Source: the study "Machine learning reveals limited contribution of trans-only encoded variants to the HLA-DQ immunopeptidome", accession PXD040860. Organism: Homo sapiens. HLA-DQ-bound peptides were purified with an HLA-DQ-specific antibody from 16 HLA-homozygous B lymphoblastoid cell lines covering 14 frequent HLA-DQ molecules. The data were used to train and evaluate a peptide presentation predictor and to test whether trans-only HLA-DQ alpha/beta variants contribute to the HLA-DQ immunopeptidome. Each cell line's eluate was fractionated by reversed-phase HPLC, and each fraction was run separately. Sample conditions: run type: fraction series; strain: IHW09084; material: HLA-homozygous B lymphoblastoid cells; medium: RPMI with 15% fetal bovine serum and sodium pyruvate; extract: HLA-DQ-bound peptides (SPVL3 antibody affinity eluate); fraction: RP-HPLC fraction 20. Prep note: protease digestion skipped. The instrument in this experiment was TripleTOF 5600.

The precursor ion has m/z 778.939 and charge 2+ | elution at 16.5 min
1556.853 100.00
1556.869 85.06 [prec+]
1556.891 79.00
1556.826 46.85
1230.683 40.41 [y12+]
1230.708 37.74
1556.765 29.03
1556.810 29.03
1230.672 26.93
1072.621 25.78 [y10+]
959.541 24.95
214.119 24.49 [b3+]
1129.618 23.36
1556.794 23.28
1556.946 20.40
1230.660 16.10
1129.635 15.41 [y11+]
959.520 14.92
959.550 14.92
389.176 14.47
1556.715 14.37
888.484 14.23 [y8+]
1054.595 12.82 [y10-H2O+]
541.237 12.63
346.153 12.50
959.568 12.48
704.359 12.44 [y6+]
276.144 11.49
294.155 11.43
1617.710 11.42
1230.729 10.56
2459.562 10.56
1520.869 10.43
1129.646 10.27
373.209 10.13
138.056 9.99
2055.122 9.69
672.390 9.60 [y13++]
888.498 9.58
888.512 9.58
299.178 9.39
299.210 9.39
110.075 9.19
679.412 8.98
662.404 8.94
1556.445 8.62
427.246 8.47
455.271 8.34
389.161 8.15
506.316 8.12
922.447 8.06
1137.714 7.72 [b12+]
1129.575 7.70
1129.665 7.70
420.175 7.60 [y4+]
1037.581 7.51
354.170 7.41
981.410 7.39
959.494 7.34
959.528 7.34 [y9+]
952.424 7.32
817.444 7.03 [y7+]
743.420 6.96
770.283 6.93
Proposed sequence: GGVITGLAALKRQDSA [99%]
PTMs: none | Elemental formula: C66H117N21O22 | Share of listed intensity explained: 24% | Bond coverage: 9 of 15 | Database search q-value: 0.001 | From protein: Transmembrane protein 200A (TMEM200A, Q86VY9) | Location: 5-20 | Organism: Homo sapiens | Neutral mass: 1555.863 Da